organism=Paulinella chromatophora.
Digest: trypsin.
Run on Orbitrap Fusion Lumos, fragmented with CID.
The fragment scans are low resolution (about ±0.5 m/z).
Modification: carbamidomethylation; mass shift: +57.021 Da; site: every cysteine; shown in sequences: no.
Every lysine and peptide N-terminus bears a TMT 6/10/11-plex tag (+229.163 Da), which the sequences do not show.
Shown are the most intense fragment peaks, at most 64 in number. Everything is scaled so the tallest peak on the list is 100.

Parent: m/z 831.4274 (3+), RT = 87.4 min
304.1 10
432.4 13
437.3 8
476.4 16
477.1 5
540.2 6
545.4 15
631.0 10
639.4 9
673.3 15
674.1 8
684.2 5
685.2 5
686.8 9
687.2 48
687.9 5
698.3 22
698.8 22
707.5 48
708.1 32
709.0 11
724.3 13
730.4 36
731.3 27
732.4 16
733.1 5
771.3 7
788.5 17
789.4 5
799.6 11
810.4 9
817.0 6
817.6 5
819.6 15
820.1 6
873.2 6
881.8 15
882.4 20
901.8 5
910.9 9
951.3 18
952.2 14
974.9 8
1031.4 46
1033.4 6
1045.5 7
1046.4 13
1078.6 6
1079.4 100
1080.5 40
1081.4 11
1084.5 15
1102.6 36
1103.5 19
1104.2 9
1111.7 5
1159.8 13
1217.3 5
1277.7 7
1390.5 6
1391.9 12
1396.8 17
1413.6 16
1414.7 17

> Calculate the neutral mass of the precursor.
First m/z − 1.00728, then × 3: 2491.260 Da.

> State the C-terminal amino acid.
Residue: arginine (R).

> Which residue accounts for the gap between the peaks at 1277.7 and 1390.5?
For a gap of 112.8, the match is leucine or isoleucine (L/I), with residue mass 113.1.

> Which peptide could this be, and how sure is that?
M(+15.99)PSAVGYQPTLGTDVGQLQER [almost certain, 99%]

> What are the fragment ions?
304.1,y2
476.4,b7 2+
545.4,y4
639.4,b10 2+
673.3,y5
674.1,y5 isotope
686.8,b11-H2O 2+
698.3,y13-H2O 2+
707.5,y13 2+
724.3,b12 2+
730.4,y6
788.5,b6
789.4,b6 isotope
882.4,b15 2+
910.9,b16 2+
951.3,b7
974.9,b17 2+
1031.4,b18 2+
1045.5,y9
1079.4,b8
1080.5,b8 isotope
1084.5,y10-H2O
1102.6,y10
1103.5,y10 isotope
1159.8,b20 2+
1277.7,b10
1390.5,b11
1413.6,y13
1414.7,y13 isotope

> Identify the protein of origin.
ATP synthase subunit beta (atpB, B1X3Z5), residues 284 to 304 (not unique: other genes encoding it, 1).

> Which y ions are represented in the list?
y2, y4, y5, y6, y9, y10 and y13.

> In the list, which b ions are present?
b6, b7, b8, b10, b11, b12, b15, b16, b17, b18 and b20.

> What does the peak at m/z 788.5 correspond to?
mz=788.5; ion=b6; description=the first 6 residues (MPSAVG), charge 1+